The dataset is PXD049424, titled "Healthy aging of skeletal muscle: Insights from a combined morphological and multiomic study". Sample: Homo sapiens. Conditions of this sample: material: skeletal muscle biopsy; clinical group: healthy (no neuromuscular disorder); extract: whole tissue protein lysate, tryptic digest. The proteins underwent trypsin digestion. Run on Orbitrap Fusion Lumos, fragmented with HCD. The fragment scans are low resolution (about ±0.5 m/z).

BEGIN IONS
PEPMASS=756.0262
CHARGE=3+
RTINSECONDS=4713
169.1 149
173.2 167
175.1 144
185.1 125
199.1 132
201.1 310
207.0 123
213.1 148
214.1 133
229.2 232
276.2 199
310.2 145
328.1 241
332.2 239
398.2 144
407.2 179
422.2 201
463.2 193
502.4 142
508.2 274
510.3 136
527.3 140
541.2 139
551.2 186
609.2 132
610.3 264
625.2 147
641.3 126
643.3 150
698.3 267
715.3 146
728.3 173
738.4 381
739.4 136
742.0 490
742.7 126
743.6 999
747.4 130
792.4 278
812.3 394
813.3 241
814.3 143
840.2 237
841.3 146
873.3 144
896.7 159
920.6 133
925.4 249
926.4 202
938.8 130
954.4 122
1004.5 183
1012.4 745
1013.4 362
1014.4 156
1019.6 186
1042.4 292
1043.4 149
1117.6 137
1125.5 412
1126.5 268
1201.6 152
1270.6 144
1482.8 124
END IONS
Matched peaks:
y3 +C[Carbamidomethyl]DK	422.2
y4 +E	551.2
y4 2+	276.2
y5 +F	698.3
y6 +N	812.3
y7 +L	925.4
y7 2+	463.2
y8 +S	1012.4
y9 +I	1125.5
y11 2+ +GV	641.3
y16 2+	920.6
y18 2+ +VV	1019.6
b2 +EV	229.2
b3 +V	328.1
b5 +VN	541.2
b10	1042.4
b14 2+	728.3
y13-H2O 2+	747.4
b3-H2O	310.2
b7-NH3	738.4
a2	201.1
b7-NH3 iso1	739.4
y6 iso1	813.3
y8 iso1	1013.4
b10 iso1	1043.4
y9 iso1	1126.5
Likeliest peptide: EVVVNVDDDGVISLNFEC[Carbamidomethyl]DK
Est. probability: 99%
Not ruled out: none
Mods: carbamidomethylation on C18
Monoisotopic mass: 2265.0471 Da
Explained intensity: 47%
Cleavages seen: 13 of 19
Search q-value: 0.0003
Organism: Homo sapiens
Measured neutral mass: 2265.057 Da